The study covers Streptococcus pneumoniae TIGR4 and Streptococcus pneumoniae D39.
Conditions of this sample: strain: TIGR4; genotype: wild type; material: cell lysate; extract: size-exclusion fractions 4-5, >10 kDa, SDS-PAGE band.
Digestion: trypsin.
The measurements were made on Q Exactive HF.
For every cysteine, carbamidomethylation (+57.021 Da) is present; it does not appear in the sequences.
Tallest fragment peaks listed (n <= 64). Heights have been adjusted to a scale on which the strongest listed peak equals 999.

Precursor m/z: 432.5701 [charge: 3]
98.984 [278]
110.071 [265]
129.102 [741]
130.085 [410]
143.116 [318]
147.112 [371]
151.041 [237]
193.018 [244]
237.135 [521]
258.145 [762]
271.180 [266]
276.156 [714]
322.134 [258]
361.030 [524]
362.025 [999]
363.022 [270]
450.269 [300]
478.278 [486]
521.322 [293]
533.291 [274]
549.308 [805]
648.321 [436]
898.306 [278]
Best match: VHAGLAVDTGVEK
How sure: firm, 99%
Competing matches: none
Molecular formula: C56H94N16O19
Calculated monoisotopic mass: 1294.6881 Da
Precursor mass error: +0.3 ppm
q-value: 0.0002
Protein match: Ribonuclease J (rnj, A0A0H2ZMS9)
Order taken from the database: V1-H2, A3-L5, T9-V11
Peak labels:
549.308,b6
258.145,y2-H2O
129.102,y1-H2O
276.156,y2
237.135,b2
478.278,b5
648.321,y6
130.085,y1-NH3
147.112,y1
521.322,a6
533.291,y5
110.071,imm(H)